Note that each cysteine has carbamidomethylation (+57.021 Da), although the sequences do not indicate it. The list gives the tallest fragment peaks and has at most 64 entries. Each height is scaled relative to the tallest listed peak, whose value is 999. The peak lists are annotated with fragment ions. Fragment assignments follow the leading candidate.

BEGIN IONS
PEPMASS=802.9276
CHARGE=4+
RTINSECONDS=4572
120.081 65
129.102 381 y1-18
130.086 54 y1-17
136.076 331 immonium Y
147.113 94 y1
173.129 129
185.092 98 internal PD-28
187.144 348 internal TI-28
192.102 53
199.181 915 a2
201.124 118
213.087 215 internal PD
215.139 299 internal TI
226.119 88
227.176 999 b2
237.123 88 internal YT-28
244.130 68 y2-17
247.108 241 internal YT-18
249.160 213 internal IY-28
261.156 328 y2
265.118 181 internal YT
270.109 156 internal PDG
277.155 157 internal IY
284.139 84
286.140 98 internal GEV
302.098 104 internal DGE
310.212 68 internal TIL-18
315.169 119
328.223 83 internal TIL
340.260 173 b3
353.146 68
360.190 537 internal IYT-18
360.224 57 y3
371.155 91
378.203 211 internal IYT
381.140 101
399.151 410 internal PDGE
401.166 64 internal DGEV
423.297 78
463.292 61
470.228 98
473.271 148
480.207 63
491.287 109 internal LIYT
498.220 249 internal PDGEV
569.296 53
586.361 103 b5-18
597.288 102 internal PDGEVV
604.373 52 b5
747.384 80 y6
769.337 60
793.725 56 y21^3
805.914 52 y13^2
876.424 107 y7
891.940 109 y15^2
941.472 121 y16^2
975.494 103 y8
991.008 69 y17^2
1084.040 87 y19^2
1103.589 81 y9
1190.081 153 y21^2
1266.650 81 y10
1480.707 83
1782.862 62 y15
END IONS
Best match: LLIYTILPDGEVVGDSEKYKVENCLVNK - confident
Modified residues: only the fixed ones
Elemental formula: C144H234N34O46S
Precursor error: +2.4 ppm
Intensity explained: 85%
Cleavages seen: 17 of 27
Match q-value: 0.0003
Precursor neutral mass: 3207.681 Da
Order taken from the database: Y4-T5, P8-D9, G10-E11, G14-D15, S16-K18, N23-L25

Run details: Digestion of the proteins employed trypsin. Acquisition details: instrument Q Exactive, fragmentation HCD.